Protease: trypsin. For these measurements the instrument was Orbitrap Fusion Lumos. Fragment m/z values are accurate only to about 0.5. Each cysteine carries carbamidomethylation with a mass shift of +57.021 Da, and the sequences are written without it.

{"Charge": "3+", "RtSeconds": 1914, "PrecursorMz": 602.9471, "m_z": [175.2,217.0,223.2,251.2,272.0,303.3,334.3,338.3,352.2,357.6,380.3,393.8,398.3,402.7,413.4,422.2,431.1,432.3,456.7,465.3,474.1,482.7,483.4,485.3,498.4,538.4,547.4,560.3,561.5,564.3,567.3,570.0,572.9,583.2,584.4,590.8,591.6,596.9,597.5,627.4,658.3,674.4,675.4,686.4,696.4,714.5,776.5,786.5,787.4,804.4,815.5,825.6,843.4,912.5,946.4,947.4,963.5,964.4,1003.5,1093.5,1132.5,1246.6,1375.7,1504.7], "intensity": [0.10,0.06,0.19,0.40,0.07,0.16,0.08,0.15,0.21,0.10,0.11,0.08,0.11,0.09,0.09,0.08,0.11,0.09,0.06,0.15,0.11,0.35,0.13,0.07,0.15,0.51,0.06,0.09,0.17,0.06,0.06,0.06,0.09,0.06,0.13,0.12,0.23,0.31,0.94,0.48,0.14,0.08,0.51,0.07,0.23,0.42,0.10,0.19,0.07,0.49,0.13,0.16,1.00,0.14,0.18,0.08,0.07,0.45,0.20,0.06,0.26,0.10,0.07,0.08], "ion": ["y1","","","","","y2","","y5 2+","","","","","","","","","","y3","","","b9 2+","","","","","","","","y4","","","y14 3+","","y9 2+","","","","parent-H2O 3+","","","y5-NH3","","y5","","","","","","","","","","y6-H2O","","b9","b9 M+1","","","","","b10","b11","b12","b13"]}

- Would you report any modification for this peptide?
  The answer is no.

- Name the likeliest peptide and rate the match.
  VVQMQGGMDWNEEKR
How sure: high, 99%
Other contenders: none close

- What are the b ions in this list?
  b9, b10, b11, b12 and b13.

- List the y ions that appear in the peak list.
  y1, y2, y3, y4, y5, y9 and y14.

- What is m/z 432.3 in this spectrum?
  The annotation at m/z 432.3 is y3, which stands for the last 3 residues (EKR), charge 1+.

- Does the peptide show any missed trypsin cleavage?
  1; cleavage was missed after K14.